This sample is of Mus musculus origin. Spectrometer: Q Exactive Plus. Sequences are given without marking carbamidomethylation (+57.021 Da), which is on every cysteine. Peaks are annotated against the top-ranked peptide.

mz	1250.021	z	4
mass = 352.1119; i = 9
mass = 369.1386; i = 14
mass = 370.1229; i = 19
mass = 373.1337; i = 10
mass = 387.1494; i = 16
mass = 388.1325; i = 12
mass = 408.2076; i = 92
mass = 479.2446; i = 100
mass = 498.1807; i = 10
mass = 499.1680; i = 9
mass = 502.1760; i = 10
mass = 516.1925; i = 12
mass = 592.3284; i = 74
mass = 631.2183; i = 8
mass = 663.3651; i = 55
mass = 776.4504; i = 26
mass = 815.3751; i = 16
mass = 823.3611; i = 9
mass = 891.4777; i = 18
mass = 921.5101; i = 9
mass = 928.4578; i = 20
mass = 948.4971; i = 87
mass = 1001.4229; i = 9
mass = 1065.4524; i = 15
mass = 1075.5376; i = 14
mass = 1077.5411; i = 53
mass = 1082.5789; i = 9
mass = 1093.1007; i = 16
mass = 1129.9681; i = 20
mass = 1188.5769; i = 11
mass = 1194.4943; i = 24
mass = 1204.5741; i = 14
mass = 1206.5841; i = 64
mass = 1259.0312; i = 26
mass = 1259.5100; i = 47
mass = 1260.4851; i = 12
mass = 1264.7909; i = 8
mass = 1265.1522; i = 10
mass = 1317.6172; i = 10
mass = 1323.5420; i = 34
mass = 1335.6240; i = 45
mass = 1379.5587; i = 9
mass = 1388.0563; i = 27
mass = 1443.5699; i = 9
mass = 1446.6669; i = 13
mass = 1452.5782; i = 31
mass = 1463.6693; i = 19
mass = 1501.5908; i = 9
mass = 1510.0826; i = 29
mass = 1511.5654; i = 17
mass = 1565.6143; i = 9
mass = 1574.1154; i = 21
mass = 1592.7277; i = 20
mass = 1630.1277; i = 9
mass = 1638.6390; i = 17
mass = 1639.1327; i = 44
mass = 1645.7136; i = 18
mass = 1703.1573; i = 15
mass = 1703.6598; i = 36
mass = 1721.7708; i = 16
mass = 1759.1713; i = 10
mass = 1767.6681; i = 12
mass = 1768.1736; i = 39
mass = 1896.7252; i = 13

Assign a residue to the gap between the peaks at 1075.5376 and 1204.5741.
Gap 129.0365: glutamate (E), residue mass 129.0426.

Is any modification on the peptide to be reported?
No reportable modification.

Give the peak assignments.
408.2076 y4
479.2446 y5 +A
592.3284 y6 +L
663.3651 y7 +A
776.4504 y8 +L
891.4777 y9 +D
948.4971 y10 +G
1077.5411 y11 +E
1206.5841 y12 +E
1335.6240 y13 +E
1463.6693 y14 +Q
1592.7277 y15 +E
1721.7708 y16 +E
1265.1522 y33^3
815.3751 b7
928.4578 b8 +L
1075.5376 b9 +F
1204.5741 b10 +E
1645.7136 b14
823.3611 b14^2
1065.4524 b18^2
1129.9681 b19^2 +E
1194.4943 b20^2 +E
1323.5420 b22^2 +EE
1388.0563 b23^2 +E
1452.5782 b24^2 +E
1510.0826 b25^2 +D
1574.1154 b26^2 +Q
1638.6390 b27^2 +E
1703.1573 b28^2 +E
1767.6681 b29^2 +E
1188.5769 y12-18
1317.6172 y13-18
1446.6669 y14-17
1443.5699 b24-18^2
1501.5908 b25-17^2
1565.6143 b26-17^2
1630.1277 b27-17^2
1759.1713 b29-17^2
369.1386 int. QEE-18
370.1229 int. EEE-18
373.1337 int. EDQ
387.1494 int. QEE
388.1325 int. EEE
502.1760 int. EEDQ
516.1925 int. QEEE
1639.1327 b27^2 isotope
1703.6598 b28^2 isotope
1768.1736 b29^2 isotope

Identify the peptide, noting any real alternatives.
- KLAEEEDLFESCGHPEEEEEEEEEDQEEEQEEEGDLALASSSK [0.99]

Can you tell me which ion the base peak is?
At m/z 479.2446 the ion is y5, which denotes the last 5 residues (ASSSK), charge 1+.

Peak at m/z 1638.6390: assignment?
The identity of the m/z 1638.6390 peak is b27^2: the first 27 residues (KLAEEEDLFESCGHPEEEEEEEEEDQE), charge 2+.